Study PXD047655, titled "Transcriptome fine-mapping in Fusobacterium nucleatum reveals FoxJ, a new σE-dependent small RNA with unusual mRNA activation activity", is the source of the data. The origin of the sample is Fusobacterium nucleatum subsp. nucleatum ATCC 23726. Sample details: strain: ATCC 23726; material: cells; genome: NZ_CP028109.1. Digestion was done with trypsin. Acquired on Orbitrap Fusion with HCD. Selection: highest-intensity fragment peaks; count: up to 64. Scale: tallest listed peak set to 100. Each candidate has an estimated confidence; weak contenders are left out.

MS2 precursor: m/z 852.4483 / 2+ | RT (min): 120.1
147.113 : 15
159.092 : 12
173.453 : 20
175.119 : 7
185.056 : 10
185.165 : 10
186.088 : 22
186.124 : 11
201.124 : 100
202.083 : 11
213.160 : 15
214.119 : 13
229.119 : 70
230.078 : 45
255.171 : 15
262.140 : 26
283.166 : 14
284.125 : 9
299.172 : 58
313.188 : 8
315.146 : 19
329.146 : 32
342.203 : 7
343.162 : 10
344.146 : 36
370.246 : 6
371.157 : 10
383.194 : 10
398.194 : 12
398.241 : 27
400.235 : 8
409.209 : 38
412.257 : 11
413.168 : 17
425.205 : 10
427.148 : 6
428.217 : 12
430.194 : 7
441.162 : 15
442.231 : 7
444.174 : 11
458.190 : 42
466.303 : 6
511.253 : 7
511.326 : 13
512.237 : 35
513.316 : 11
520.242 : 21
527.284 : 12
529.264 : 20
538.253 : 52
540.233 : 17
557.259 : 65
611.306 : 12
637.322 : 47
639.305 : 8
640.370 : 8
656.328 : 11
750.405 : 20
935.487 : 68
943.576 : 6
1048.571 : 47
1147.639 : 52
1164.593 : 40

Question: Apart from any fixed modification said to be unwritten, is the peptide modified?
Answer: The answer is no.

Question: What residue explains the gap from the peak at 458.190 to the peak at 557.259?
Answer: They sit 99.069 apart, and that matches valine (V) (residue mass 99.068).

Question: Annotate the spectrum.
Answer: 147.11 -> y1; 262.14 -> y2; 409.21 -> y3; 538.25 -> y4; 637.32 -> y5; 750.41 -> y6; 935.49 -> y8; 1048.57 -> y9; 1147.64 -> y10; 229.12 -> b2; 344.15 -> b3; 458.19 -> b4; 557.26 -> b5; 656.33 -> b6; 520.24 -> y4-H2O; 441.16 -> b4-NH3; 540.23 -> b5-NH3; 639.31 -> b6-NH3; 201.12 -> a2; 430.19 -> a4; 529.26 -> a5; 185.17 -> internal VI-CO; 186.09 -> internal GQ; 186.12 -> internal NV-CO; 202.08 -> internal DN-CO; 213.16 -> internal VI; 214.12 -> internal NV; 230.08 -> internal DN; 299.17 -> internal IGQ; 313.19 -> internal NVV; 329.15 -> internal DNV; 342.20 -> internal IVE; 343.16 -> internal LDN; 398.24 -> internal VIGQ; 412.26 -> internal IGQI; 428.22 -> internal DNVV; 442.23 -> internal LDNV

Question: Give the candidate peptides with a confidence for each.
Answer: DLDNVVIGQIVEFDK (prob. 99%)

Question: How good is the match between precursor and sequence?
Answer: The expected m/z is 852.4462, making the error +2.5 ppm.